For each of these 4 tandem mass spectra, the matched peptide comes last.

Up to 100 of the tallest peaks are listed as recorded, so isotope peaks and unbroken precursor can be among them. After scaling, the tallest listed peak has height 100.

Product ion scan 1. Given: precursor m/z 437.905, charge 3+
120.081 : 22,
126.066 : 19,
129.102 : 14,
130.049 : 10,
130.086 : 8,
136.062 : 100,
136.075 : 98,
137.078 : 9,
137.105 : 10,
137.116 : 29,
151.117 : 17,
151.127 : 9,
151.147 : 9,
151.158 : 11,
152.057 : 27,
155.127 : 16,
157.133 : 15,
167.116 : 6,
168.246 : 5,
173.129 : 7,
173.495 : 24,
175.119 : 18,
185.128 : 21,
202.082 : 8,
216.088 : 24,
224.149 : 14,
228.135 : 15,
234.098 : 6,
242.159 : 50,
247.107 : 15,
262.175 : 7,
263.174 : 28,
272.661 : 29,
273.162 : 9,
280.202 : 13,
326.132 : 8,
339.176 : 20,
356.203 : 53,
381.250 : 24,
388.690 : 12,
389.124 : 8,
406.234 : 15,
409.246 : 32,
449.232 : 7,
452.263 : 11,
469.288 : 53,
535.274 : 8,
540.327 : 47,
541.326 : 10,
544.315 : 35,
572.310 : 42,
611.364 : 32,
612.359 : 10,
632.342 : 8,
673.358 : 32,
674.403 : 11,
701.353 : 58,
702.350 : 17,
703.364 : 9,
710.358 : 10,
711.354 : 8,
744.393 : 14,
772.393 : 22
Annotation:
155.127	y1 +K(+8.01)
242.159	y2 +S
356.203	y3 +N
469.288	y4 +L
540.327	y5 +A
611.364	y6 +A
280.202	b2 +LR(+10.01)
409.246	b3 +E
572.310	b4 +Y
701.353	b5 +E
772.393	b6 +A
137.116	y1-H2O
224.149	y2-H2O
339.176	y3-NH3
452.263	y4-NH3
263.174	b2-NH3
381.250	a3
544.315	a4
673.358	a5
744.393	a6
157.133	int. AL-CO
185.128	int. AL
202.082	int. NS
228.135	int. LN
136.075	imm. Y
137.078	imm. Y isotope
541.326	y5 isotope
612.359	y6 isotope
702.350	b5 isotope
703.364	b5 2nd isotope
Peptide: LR(+10.01)EYEAALNSK(+8.01)
Certainty: confident, 99%
Close rivals: none close
Molecular formula: C44[13C]12H92N10[15N]6O19; Calculated mass: 1310.6949 Da; Order taken from the database: L1-R2

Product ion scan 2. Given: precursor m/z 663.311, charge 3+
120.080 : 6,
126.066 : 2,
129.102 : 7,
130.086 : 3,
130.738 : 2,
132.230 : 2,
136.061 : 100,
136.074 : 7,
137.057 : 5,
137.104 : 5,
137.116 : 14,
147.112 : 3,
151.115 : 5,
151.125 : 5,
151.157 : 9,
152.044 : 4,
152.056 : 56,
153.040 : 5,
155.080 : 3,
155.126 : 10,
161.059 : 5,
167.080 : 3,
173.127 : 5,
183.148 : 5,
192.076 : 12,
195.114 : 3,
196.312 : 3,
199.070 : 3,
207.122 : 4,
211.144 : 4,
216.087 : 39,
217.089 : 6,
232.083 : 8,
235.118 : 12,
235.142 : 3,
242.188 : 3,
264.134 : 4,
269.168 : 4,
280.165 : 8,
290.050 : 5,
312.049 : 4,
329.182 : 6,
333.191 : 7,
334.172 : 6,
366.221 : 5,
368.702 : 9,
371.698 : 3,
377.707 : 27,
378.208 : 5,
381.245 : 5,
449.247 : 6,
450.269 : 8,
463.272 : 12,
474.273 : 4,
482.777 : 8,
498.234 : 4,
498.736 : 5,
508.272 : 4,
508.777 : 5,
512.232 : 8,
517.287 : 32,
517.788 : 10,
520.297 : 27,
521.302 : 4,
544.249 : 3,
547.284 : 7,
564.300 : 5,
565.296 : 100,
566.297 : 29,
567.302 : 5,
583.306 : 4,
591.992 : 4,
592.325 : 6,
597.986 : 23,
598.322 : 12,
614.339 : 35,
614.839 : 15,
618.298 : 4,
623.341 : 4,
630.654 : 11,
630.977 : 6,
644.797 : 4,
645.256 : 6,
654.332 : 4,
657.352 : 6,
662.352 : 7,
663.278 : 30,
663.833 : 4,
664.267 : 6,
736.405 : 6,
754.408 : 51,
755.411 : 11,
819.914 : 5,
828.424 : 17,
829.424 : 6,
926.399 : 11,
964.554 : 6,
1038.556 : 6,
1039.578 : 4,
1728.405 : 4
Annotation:
155.126	y1 +K(+8.01)
269.168	y2 +N
366.221	y3 +P
463.272	y4 +P
520.297	y5 +G
657.352	y6 +H
329.182	y6^2
754.408	y7 +P
377.707	y7^2
964.554	y9 +PL
482.777	y9^2
381.245	b3 +R(+10.01)TL
137.116	y1-H2O
517.287	y10-H3PO4^2
614.339	y12-H3PO4^2
654.332	y12-H2O^2
450.269	b4-H3PO4
565.296	b5-H3PO4
645.256	b5-H2O
926.399	b8-H3PO4
512.232	b9-H3PO4^2
630.654	precursor-H3PO4^3
155.080	int. GP
183.148	int. PL-CO
195.114	int. PP
207.122	int. PH-CO
211.144	int. PL
235.118	int. PH
378.208	y7^2 isotope
517.788	y10-H3PO4^2 isotope
521.302	y5 isotope
566.297	b5-H3PO4 isotope
567.302	b5-H3PO4 2nd isotope
614.839	y12-H3PO4^2 isotope
755.411	y7 isotope
Peptide: R(+10.01)TLS(+79.97)DPPS(+79.97)PLPHGPPNK(+8.01)
Certainty: probable, 95%
Close rivals: none close
Molecular formula: C68[13C]12H130N18[15N]6O30P2; Calculated mass: 1986.9085 Da; Order taken from the database: R1-L3, S4-S8, P9-L10

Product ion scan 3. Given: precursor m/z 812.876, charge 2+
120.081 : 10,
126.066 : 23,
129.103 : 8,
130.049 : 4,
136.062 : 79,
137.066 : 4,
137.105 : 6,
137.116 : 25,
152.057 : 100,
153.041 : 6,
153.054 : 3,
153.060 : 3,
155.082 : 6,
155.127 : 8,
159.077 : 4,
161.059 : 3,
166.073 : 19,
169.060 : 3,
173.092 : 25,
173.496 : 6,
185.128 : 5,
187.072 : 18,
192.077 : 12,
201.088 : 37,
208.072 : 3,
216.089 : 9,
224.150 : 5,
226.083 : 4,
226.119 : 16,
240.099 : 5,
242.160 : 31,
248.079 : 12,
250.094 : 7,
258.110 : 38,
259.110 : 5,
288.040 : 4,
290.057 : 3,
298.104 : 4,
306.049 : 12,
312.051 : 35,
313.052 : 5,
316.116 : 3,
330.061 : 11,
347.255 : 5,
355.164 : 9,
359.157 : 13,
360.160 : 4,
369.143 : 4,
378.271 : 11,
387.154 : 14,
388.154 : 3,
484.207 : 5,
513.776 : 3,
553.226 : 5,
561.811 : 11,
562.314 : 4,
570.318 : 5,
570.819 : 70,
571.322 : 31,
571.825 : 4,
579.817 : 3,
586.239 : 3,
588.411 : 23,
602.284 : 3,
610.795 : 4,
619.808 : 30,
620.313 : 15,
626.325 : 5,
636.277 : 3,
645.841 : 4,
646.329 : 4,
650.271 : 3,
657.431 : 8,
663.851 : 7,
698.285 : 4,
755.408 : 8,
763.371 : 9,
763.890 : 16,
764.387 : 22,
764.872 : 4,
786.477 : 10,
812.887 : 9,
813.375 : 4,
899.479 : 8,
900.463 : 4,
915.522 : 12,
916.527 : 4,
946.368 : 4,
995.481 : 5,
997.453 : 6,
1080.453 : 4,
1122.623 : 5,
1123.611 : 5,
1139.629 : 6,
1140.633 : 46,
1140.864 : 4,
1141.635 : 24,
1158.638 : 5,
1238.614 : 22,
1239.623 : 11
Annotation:
155.127	y1 +K(+8.01)
242.160	y2 +S
378.271	y3 +K(+8.01)
588.411	y5 +PL
755.408	y6 +S(+79.97)
1238.614	y10
619.808	y10^2
201.088	b2 +AE
258.110	b3 +G
387.154	b4 +E
484.207	b5 +P
137.116	y1-H2O
224.150	y2-H2O
657.431	y6-H3PO4
786.477	y7-H3PO4
915.522	y8-H3PO4
995.481	y8-H2O
1140.633	y10-H3PO4
570.819	y10-H3PO4^2
610.795	y10-H2O^2
663.851	y12-H3PO4^2
240.099	b3-H2O
369.143	b4-H2O
173.092	a2
359.157	a4
763.890	precursor-H3PO4^2
812.887	precursor^2
159.077	int. EG-CO
169.060	int. EG-H2O
187.072	int. EG
226.119	int. PQ
298.104	int. EGE-H2O
316.116	int. EGE
347.255	int. PLK(+8.01)
355.164	int. EPQ
259.110	b3 isotope
360.160	a4 isotope
388.154	b4 isotope
571.322	y10-H3PO4^2 isotope
571.825	y10-H3PO4^2 2nd isotope
620.313	y10^2 isotope
764.387	precursor-H3PO4^2 isotope
813.375	precursor^2 isotope
916.527	y8-H3PO4 isotope
1141.635	y10-H3PO4 isotope
1239.623	y10 isotope
Peptide: AEGEPQEES(+79.97)PLK(+8.01)SK(+8.01)
Certainty: confident, 99%
Close rivals: none close
Molecular formula: C52[13C]12H106N13[15N]4O29P; Calculated mass: 1623.7364 Da; Order taken from the database: A1-E2, Q6-E8, P10-L11

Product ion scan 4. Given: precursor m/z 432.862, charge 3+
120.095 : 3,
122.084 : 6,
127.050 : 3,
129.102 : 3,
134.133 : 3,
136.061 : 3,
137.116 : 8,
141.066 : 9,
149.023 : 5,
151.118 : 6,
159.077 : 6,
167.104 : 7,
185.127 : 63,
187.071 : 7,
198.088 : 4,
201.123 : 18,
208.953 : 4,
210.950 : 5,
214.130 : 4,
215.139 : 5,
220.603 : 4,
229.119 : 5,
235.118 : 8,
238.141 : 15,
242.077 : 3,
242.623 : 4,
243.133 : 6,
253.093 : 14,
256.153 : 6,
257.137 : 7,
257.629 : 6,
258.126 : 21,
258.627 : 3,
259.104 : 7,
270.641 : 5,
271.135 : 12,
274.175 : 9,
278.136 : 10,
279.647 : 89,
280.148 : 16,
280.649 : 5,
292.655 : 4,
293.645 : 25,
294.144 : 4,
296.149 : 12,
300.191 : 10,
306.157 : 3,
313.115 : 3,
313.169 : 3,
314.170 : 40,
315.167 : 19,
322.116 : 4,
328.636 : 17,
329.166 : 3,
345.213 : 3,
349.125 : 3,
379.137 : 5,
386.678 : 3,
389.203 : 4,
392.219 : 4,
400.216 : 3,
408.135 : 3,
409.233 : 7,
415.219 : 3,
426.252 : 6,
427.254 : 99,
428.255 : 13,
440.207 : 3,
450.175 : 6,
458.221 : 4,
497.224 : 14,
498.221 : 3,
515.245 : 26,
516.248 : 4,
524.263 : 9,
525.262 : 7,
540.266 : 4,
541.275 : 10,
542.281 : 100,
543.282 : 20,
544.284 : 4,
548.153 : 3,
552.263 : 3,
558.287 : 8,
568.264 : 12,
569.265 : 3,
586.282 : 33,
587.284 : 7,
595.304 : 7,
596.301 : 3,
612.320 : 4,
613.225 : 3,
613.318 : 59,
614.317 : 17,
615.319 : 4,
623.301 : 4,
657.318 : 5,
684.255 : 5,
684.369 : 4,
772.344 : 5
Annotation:
185.127	y1 +R(+10.01)
314.170	y2 +E
427.254	y3 +L
214.130	y3^2
542.281	y4 +D
613.318	y5 +A
274.175	b2 +K(+8.01)H
389.203	b3 +D
613.225	b5 +S(+79.97)G
684.255	b6 +A
524.263	y4-H2O
595.304	y5-H2O
458.221	b4-H3PO4
515.245	b5-H3PO4
258.126	b5-H3PO4^2
586.282	b6-H3PO4
293.645	b6-H3PO4^2
657.318	b7-H3PO4
329.166	b7-H3PO4^2
772.344	b8-H3PO4
386.678	b8-H3PO4^2
159.077	int. AD-CO
187.071	int. AD
201.123	int. DL-CO
215.139	int. LE-CO
229.119	int. DL
243.133	int. LE
253.093	int. HD
258.627	b5-H3PO4^2 isotope
294.144	b6-H3PO4^2 isotope
428.255	y3 isotope
516.248	b5-H3PO4 isotope
543.282	y4 isotope
544.284	y4 2nd isotope
587.284	b6-H3PO4 isotope
596.301	y5-H2O isotope
614.317	y5 isotope
615.319	y5 2nd isotope
Peptide: K(+8.01)HDS(+79.97)GAADLER(+10.01)
Certainty: confident, 99%
Close rivals: none close
Molecular formula: C36[13C]12H80N11[15N]6O22P; Calculated mass: 1295.5626 Da; Order taken from the database: K1-H2, S4-G5

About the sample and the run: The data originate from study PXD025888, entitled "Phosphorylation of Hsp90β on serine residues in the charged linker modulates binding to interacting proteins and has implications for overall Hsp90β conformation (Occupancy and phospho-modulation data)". The sample was obtained from Homo sapiens. Measured on Orbitrap Fusion.